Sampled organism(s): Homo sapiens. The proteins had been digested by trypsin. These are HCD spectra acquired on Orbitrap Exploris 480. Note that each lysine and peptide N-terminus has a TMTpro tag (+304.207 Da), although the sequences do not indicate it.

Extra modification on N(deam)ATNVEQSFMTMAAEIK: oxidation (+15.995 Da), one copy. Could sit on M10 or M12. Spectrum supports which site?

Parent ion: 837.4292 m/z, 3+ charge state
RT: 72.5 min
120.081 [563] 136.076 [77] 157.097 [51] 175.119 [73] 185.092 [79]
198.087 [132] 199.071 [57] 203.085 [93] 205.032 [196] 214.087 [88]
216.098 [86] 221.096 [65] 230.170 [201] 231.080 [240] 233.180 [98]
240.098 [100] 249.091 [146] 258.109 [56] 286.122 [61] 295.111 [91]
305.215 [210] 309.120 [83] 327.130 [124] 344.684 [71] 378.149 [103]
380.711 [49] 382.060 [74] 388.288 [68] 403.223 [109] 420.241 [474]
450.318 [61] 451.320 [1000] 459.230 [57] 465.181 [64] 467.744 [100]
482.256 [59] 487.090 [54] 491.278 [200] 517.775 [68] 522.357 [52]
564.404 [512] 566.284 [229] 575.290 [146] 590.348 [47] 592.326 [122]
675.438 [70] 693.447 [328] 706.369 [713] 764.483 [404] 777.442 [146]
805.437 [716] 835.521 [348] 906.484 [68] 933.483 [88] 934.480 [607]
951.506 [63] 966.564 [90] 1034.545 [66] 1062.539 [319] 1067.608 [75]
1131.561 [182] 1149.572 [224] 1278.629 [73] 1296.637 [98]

Agreement with y(6) at 966.564 and y(7) at 1067.608 is found for M10 but not for M12. The answer is M10, corresponding to N(deam)ATNVEQSFM(ox)TMAAEIK.

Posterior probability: 98%
Peak assignments: 120.08 [F immonium], 198.09 [int. TN-H2O], 203.09 [int. MA], 216.10 [int. TN], 221.10 [int. M(ox)T-CO], 231.08 [int. M(ox)T-H2O], 240.10 [int. EQ-H2O], 249.09 [int. M(ox)T], 258.11 [int. EQ], 295.11 [int. FM(ox)], 305.22 [cleaved tag], 420.24 [b(1)], 451.32 [y(1)], 491.28 [b(2)], 564.40 [y(2)], 592.33 [b(3)], 675.44 [y(3)-H2O], 693.45 [y(3)], 706.37 [b(4)], 764.48 [y(4)], 777.44 [a(5)], 805.44 [b(5)], 835.52 [y(5)], 906.48 [a(6)], 934.48 [b(6)], 966.56 [y(6)], 1034.55 [a(7)], 1062.54 [b(7)], 1067.61 [y(7)], 1131.56 [b(8)-H2O], 1149.57 [b(8)], 1278.63 [b(9)-H2O], 1296.64 [b(9)]